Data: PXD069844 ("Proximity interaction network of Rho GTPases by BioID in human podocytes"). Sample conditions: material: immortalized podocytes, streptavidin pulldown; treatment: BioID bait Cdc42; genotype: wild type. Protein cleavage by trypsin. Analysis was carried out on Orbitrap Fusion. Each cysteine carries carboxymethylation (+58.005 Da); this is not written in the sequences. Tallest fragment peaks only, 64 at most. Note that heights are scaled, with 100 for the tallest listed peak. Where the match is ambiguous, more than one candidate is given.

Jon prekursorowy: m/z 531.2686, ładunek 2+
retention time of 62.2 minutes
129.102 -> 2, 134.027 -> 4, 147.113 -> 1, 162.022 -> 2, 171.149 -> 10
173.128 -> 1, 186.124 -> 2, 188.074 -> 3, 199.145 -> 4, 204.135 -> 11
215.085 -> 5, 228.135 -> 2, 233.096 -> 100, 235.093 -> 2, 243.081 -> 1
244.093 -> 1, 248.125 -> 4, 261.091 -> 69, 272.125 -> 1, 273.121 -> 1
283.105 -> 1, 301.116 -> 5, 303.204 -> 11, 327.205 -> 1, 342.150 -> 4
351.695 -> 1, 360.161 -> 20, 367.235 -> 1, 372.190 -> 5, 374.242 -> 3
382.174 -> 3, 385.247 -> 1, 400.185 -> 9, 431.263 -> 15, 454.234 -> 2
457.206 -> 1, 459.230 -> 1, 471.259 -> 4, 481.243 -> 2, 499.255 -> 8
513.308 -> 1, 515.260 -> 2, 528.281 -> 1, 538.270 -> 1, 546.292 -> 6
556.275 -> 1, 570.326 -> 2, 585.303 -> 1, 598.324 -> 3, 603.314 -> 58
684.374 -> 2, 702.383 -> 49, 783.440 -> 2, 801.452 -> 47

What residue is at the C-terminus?
Lysine (K)

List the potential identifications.
CVVVGDGAVGK [firm, 99%]

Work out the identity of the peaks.
  129.10 y1-H2O
  134.03 a1
  147.11 y1
  171.15 int VV-CO
  186.12 y2-H2O
  199.15 int VV
  204.14 y2
  228.14 int GAV
  233.10 a2
  243.08 b2-H2O
  244.09 int DGA
  261.09 b2
  272.13 int VGD
  301.12 int GDGA
  303.20 y3
  342.15 b3-H2O
  351.70 y8²⁺
  360.16 b3
  374.24 y4
  431.26 y5
  459.23 b4
  528.28 y6-H2O
  546.29 y6
  585.30 y7-H2O
  603.31 y7
  684.37 y8-H2O
  702.38 y8
  783.44 y9-H2O
  801.45 y9

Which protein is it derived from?
Cell division control protein 42 homolog (CDC42, P60953), residues 6 to 16 (other genes whose proteins hold it: 6).